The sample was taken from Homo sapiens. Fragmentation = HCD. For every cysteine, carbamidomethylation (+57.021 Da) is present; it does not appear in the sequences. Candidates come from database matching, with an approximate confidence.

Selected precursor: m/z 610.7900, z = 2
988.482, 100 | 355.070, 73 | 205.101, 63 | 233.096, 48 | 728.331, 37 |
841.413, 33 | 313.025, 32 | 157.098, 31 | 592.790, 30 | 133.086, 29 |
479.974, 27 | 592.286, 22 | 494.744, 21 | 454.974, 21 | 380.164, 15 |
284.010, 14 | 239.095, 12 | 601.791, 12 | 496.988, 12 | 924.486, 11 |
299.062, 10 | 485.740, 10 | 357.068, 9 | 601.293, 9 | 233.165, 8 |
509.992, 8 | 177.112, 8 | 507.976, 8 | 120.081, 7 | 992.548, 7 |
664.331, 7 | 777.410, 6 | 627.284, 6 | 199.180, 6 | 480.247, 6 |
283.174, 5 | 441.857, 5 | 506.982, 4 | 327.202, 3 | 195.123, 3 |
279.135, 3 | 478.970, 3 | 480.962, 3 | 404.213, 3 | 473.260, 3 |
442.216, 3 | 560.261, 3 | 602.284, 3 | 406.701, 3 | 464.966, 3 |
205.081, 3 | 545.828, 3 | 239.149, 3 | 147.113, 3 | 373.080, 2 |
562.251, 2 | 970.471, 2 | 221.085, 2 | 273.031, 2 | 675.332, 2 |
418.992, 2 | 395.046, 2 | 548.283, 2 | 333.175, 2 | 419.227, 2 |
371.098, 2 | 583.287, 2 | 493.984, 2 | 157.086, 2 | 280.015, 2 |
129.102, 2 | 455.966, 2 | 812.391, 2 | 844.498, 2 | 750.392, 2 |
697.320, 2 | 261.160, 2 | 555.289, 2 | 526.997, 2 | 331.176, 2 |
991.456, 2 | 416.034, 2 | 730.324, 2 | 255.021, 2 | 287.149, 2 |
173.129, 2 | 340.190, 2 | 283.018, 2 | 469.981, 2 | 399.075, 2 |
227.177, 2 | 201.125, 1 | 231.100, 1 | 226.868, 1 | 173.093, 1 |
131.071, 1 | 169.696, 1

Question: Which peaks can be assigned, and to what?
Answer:
988.482	y8
205.101	a2
233.096	b2
728.331	y6
841.413	y7
494.744	y8^2
380.164	b3
601.791	precursor-H2O^2
924.486	y8-CH4SO
485.740	y8-H2O^2
233.165	FL-CO internal
120.081	immonium F
664.331	y6-CH4SO
777.410	y7-CH4SO
627.284	y5
480.247	y4
560.261	y9^2
602.284	precursor-NH3^2
147.113	y1
970.471	y8-H2O
333.175	y3
129.102	y1-H2O
261.160	FL internal

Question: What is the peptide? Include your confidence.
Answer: TMFLTM(+15.99)FGEK [0.99]

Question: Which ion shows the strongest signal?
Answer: For m/z 988.482, the assignment is y8: the last 8 residues (FLTMFGEK), charge 1+.